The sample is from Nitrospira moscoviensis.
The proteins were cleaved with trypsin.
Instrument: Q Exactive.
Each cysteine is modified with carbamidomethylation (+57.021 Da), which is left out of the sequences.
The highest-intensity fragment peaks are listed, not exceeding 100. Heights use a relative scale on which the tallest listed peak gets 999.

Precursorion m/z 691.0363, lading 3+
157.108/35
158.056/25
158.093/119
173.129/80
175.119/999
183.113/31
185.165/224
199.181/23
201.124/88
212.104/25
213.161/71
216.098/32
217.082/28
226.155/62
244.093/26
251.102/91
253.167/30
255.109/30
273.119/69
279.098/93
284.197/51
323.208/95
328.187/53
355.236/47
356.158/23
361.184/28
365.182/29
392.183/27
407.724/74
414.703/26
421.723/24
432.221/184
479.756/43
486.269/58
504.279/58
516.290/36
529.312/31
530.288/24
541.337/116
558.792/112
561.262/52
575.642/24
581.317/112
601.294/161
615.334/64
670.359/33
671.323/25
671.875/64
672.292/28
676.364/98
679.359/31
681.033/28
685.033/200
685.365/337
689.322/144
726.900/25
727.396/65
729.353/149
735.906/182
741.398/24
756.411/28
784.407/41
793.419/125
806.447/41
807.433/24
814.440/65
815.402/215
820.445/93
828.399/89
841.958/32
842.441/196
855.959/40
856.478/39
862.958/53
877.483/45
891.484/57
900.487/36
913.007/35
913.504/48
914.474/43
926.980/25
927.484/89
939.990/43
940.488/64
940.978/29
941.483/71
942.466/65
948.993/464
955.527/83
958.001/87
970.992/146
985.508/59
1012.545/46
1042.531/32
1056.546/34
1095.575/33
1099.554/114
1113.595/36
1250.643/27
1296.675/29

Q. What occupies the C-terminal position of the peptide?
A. Arginine, symbol R.

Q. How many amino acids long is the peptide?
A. A total of 18 residues.

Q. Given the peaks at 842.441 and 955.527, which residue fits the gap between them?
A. The difference is 113.086, which corresponds to leucine or isoleucine (L/I), residue mass 113.084.

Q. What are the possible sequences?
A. LSERDQLIGTLRQEAADR
Confidence: high
Lower-ranked matches: nothing close

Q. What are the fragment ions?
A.
175.119	y1
948.993	b17 2+
685.365	prec-NH3 3+
685.033	prec-H2O 3+
842.441	b7
432.221	y4
735.906	y13 2+
601.294	b5
729.353	b6
970.992	y17-NH3 2+
689.322	y6
793.419	y14 2+
158.093	y1-NH3
1099.554	y10-NH3
558.792	y10 2+
581.317	y15 3+
820.445	b14 2+
828.399	y7-NH3
927.484	y16-NH3 2+
201.124	b2
955.527	b8
173.129	a2
941.483	y8-NH3
273.119	y2-NH3
814.440	a7
727.396	y13-NH3 2+
940.488	y8-H2O
671.875	y12 2+
615.334	y11 2+
486.269	b4
891.484	b16 2+
862.958	y15-NH3 2+
561.262	y5
284.197	int. LIG
355.236	int. QLI
1012.545	b9
939.990	b17-H2O 2+
479.756	y8 2+
784.407	y14-H2O 2+
855.959	b15 2+
1113.595	b10
157.108	y1-H2O
1095.575	b10-H2O
216.098	int. DQ-CO
1042.531	y9-NH3
183.113	b2-H2O
365.182	b6 2+
361.184	y3
672.292	y6-NH3
217.082	int. SE
414.703	y7-NH3 2+
244.093	int. DQ
726.900	y13-H2O 2+
926.980	y16-H2O 2+
530.288	y9 2+
421.723	b7 2+